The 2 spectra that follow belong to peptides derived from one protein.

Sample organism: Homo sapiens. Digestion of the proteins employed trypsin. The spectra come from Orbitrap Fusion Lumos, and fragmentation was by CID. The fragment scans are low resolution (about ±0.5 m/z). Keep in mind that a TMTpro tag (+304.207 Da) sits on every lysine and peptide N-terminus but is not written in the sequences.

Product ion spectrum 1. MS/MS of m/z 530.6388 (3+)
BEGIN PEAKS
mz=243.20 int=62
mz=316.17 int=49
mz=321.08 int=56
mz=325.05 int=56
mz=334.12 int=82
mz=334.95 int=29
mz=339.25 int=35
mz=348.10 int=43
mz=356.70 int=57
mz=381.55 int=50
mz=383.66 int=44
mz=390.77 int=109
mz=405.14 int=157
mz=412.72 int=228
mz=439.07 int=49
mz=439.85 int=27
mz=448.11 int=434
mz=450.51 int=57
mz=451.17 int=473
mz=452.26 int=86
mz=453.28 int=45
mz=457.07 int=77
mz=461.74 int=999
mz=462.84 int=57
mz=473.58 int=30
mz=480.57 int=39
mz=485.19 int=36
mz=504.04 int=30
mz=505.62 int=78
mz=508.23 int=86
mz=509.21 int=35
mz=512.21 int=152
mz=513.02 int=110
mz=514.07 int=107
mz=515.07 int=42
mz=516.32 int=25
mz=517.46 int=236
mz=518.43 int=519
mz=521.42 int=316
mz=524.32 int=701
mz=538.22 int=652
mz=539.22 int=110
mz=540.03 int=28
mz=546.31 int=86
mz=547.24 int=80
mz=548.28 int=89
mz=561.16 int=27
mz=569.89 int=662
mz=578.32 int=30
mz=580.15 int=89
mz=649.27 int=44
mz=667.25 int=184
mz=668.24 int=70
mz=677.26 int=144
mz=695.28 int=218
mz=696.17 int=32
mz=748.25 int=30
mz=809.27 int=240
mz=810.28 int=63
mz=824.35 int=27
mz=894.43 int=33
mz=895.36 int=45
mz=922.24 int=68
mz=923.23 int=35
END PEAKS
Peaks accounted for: 451.17 is y1 +K | 580.15 is y2 +E | 695.28 is y3 +D | 383.66 is y4(2+) +A | 578.32 is b3 +SSV | 677.26 is b4 +V | 824.35 is b5 +F | 412.72 is b5(2+) | 895.36 is b6 +A | 448.11 is b6(2+) | 569.89 is b8(2+) +DE | 452.26 is y1 M+1 | 696.17 is y3 M+1
Rank 1: SSVVFADEK (0.98)

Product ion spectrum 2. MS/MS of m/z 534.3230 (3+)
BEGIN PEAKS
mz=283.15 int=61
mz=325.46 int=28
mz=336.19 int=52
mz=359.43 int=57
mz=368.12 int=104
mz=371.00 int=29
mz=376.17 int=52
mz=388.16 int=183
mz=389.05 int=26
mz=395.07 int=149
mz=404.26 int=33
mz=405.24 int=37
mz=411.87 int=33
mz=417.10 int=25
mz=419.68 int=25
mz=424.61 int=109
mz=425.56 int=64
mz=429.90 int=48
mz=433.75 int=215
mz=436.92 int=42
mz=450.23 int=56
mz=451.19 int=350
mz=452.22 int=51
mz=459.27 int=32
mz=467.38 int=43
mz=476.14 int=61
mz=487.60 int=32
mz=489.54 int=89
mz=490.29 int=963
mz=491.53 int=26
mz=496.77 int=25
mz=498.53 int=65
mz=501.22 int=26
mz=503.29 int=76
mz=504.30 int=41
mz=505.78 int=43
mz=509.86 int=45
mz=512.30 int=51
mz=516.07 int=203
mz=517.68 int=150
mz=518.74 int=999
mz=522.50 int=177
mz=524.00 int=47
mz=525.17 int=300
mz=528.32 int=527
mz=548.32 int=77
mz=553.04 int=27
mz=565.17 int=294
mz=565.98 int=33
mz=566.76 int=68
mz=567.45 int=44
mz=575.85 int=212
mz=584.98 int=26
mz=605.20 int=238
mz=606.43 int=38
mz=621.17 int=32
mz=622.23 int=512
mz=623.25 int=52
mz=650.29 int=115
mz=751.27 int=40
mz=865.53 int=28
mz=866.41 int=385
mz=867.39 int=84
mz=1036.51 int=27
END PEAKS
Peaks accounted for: 451.19 is y1 +K | 565.17 is y2 +N | 622.23 is y3 +G | 368.12 is y4(2+) +L | 476.14 is y6(2+) +TD | 404.26 is b1 +V | 503.29 is b2 +V | 650.29 is b3 +F | 751.27 is b4 +T | 866.41 is b5 +D | 433.75 is b5(2+) | 490.29 is b6(2+) +L | 1036.51 is b7 +G | 518.74 is b7(2+) | 575.85 is b8(2+) +N | 605.20 is y3-NH3 | 424.61 is b5-H2O(2+) | 528.32 is p-H2O(3+) | 452.22 is y1 M+1 | 565.98 is y2 M+1 | 623.25 is y3 M+1 | 867.39 is b5 M+1
Rank 1: VVFTDLGNK (0.99)

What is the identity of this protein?
Dedicator of cytokinesis protein 2 (DOCK2, Q92608).